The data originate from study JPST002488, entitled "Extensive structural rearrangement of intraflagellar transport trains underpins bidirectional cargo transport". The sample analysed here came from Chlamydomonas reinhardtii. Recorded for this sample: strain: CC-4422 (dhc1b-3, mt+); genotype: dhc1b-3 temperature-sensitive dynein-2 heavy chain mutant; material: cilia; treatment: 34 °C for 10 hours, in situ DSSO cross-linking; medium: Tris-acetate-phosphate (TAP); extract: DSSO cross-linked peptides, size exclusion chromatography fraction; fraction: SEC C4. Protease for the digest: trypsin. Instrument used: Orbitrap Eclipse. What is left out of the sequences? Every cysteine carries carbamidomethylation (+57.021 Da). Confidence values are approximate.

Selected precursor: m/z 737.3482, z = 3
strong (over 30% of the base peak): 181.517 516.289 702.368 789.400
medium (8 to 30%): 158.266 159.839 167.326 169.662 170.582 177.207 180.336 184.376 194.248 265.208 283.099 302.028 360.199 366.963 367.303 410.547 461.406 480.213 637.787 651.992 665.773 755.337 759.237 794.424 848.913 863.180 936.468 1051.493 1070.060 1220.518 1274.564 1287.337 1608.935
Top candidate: LTGKHETSSMSDFSWGVANR
Conf.: very likely, 90%
Also possible: none
Modified residues: none
Molecular formula: C94H144N28O32S
Theoretical neutral mass: 2209.0222 Da
Matched intensity: 35%
Bond coverage: 6 of 19
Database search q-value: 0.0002
Measured neutral mass: 2209.023 Da
Order taken from the database: L1-S11, G16-V17, A18-R20
Annotated peaks: 360.199 [y(3) +ANR], 516.289 [y(5) +GV], 702.368 [y(6) +W], 789.400 [y(7) +S], 936.468 [y(8) +F], 1051.493 [y(9) +D], 1274.564 [b(12)], 637.787 [b(12)^2]